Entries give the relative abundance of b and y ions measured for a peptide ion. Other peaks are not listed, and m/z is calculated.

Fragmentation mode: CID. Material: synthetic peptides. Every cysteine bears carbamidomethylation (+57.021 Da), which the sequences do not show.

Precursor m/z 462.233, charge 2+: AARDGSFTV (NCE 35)
219.134 21 [y2], 299.183 5 [b3], 353.169 1 [b7 2+], 366.202 3 [y3], 403.693 71 [b8 2+], 414.210 2 [b4], 453.234 100 [y4], 471.231 2 [b5],
558.263 7 [b6], 625.283 2 [y6], 705.331 39 [b7], 781.384 3 [y7], 806.379 28 [b8]

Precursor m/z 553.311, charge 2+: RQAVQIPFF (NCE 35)
166.086 3 [y1], 313.155 3 [y2], 348.711 2 [b6 2+], 397.238 8 [b7 2+], 410.207 81 [y3], 455.272 5 [b4], 470.772 18 [b8 2+], 523.292 7 [y4],
583.331 7 [b5], 651.350 2 [y5], 696.415 100 [b6], 793.468 1 [b7], 940.536 8 [b8]

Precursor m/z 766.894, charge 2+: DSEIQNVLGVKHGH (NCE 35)
332.109 17 [b3], 350.157 31 [y3], 374.217 1 [y7 2+], 423.751 2 [y8 2+], 445.193 12 [b4], 478.252 67 [y4], 480.772 3 [y9 2+], 544.802 12 [y10 2+],
573.251 5 [b5], 577.320 15 [y5], 592.320 10 [b11 2+], 601.344 28 [y11 2+], 634.342 90 [y6], 660.849 3 [b12 2+], 665.865 15 [y12 2+], 687.294 12 [b6],
689.360 21 [b13 2+], 709.381 70 [y13 2+], 747.426 100 [y7], 786.363 31 [b7], 846.494 25 [y8], 899.447 17 [b8], 956.468 12 [b9], 960.537 49 [y9],
1055.537 33 [b10], 1088.596 22 [y10], 1183.632 1 [b11], 1201.680 4 [y11], 1320.691 1 [b12], 1377.712 20 [b13]

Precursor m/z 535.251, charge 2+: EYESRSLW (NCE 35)
205.097 100 [y1], 293.113 6 [b2], 318.181 8 [y2], 333.148 8 [b5 2+], 376.664 2 [b6 2+], 389.198 6 [y6 2+], 405.213 8 [y3], 422.156 4 [b3],
433.206 8 [b7 2+], 509.188 2 [b4], 561.314 10 [y4], 648.346 31 [y5], 665.289 2 [b5], 777.389 17 [y6], 865.405 48 [b7]

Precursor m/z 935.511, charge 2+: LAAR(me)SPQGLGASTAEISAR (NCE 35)
333.188 5 [y3], 426.282 14 [b4], 446.272 33 [y4], 453.238 3 [y9 2+], 454.769 4 [b9 2+], 481.749 2 [y10 2+], 483.280 5 [b10 2+], 513.314 11 [b5],
518.799 4 [b11 2+], 562.315 2 [b12 2+], 566.801 1 [y12 2+], 575.315 4 [y5], 610.367 3 [b6], 612.838 5 [b13 2+], 630.831 3 [y13 2+], 646.352 9 [y6],
648.357 1 [b14 2+], 679.357 7 [y14 2+], 712.878 3 [b15 2+], 722.873 4 [y15 2+], 738.426 14 [b7], 747.400 9 [y7], 769.420 4 [b16 2+], 795.447 11 [b8],
807.932 6 [y16 2+], 812.936 4 [b17 2+], 834.432 20 [y8], 843.450 8 [y17 2+], 848.455 1 [b18 2+], 878.969 5 [y18 2+], 905.469 17 [y9], 908.531 31 [b9],
962.490 49 [y10], 965.553 7 [b10], 1036.590 17 [b11], 1075.574 13 [y11], 1123.622 12 [b12], 1132.596 29 [y12], 1224.670 6 [b13], 1260.654 12 [y13],
1295.707 16 [b14], 1357.707 100 [y14], 1424.749 68 [b15], 1444.739 59 [y15], 1537.833 13 [b16], 1624.865 2 [b17], 1695.902 24 [b18]

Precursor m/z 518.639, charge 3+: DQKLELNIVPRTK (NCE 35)
244.093 4 [b2], 251.161 4 [y4 2+], 300.695 5 [y5 2+], 357.237 3 [y6 2+], 372.188 2 [b3], 404.262 3 [y3], 414.259 4 [y7 2+], 421.224 6 [b7 2+],
470.801 8 [y8 2+], 477.766 13 [b8 2+], 485.272 3 [b4], 501.314 100 [y4], 527.301 1 [b9 2+], 535.322 4 [y9 2+], 591.864 12 [y10 2+], 600.383 25 [y5],
614.314 4 [b5], 653.878 2 [b11 2+], 655.911 19 [y11 2+], 704.401 2 [b12 2+], 713.467 9 [y6], 719.941 6 [y12 2+], 727.398 5 [b6], 827.510 2 [y7],
841.441 13 [b7], 940.594 1 [y8], 954.525 14 [b8]

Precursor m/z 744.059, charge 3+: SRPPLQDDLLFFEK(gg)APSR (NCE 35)
244.140 7 [b2], 262.151 3 [y2], 336.693 7 [y5 2+], 340.198 2 [b6 2+], 341.193 4 [b3], 359.204 70 [y3], 401.214 4 [y6 2+], 430.241 72 [y4],
455.225 3 [b8 2+], 474.749 30 [y7 2+], 511.767 44 [b9 2+], 548.283 42 [y8 2+], 551.330 7 [b5], 568.309 69 [b10 2+], 604.825 9 [y9 2+], 641.843 100 [b11 2+],
661.367 9 [y10 2+], 672.379 67 [y5], 679.389 8 [b6], 715.377 46 [b12 2+], 718.880 4 [y11 2+], 776.394 1 [y12 2+], 779.899 19 [b13 2+], 794.416 6 [b7],
801.421 65 [y6], 840.423 1 [y13 2+], 900.968 22 [b14 2+], 909.442 16 [b8], 936.486 89 [b15 2+], 945.491 4 [y15 2+], 948.490 81 [y7], 985.013 6 [b16 2+],
994.018 25 [y16 2+], 1022.527 29 [b9], 1028.529 3 [b17 2+], 1095.558 44 [y8], 1135.611 56 [b10], 1208.642 6 [y9], 1282.679 36 [b11], 1429.747 10 [b12],
1558.790 8 [b13]